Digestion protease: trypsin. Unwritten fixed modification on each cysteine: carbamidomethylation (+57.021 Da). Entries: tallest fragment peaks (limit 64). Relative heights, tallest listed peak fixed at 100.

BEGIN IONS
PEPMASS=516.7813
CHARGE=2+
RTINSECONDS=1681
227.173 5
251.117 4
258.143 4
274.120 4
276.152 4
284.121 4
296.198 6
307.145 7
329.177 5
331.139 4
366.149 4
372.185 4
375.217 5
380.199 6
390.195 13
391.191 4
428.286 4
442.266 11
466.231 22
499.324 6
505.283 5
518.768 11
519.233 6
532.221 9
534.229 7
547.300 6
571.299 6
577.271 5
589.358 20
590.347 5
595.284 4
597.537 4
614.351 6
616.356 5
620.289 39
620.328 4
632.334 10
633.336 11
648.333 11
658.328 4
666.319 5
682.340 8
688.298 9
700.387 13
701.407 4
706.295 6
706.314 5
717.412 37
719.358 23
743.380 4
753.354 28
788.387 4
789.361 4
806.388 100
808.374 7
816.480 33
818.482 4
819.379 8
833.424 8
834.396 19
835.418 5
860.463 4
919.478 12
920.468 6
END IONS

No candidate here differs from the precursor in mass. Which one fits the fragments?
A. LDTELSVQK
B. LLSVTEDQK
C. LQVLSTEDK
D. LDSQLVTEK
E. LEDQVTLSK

Answer B: LLSVTEDQK.

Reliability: 99%
Peak assignments:
| m/z | ion |
|---|---|
| 806.388 | y7 |
| 620.289 | y5 |
| 719.358 | y6 |
| 390.195 | y3 |
| 919.478 | y8 |
| 519.233 | y4 |
| 296.198 | b3-H2O |
| 227.173 | b2 |
| 788.387 | y7-H2O |
| 789.361 | y7-NH3 |
| 372.185 | y3-H2O |
| 258.143 | y2-NH3 |
| 251.117 | y4-H2O++ |